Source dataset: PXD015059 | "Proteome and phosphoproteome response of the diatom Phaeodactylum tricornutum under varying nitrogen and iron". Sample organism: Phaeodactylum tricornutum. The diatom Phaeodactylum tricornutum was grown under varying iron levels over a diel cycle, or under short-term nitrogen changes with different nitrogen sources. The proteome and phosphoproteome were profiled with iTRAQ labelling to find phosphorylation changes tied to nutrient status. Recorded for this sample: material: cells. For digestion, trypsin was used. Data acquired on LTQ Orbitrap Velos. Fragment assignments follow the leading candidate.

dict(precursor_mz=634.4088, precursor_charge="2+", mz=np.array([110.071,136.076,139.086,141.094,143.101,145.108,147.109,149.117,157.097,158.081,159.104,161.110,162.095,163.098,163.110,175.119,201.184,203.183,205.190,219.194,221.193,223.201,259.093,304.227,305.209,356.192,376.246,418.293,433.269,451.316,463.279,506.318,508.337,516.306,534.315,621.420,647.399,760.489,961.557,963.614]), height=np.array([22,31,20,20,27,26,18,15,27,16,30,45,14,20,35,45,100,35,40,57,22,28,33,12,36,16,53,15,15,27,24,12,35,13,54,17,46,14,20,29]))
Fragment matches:
- 451.316: y1
- 508.337: y2
- 621.420: y3
- 376.246: b1
- 463.279: b2
- 534.315: b3
- 647.399: b4
- 760.489: b5
- 516.306: b3-18
- 506.318: a3
- 305.209: tag ion
Plausible peptides: {"[iTRAQ8plex]-ASALLGK[iTRAQ8plex]": "99%"}
Modified residues: an iTRAQ 8-plex tag on the N-terminus and an iTRAQ 8-plex tag on K7
Calculated mass: 1266.8121 Da
Matched intensity: 28%
Bonds covered: 6 of 6
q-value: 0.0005
Source protein: V-SNARE coiled-coil homology domain-containing protein (PTTT1_LOCUS37370, A0A8J9X618)
Protein's organism: Phaeodactylum tricornutum
Measured neutral mass: 1266.803 Da
Residues whose order the peaks leave open: none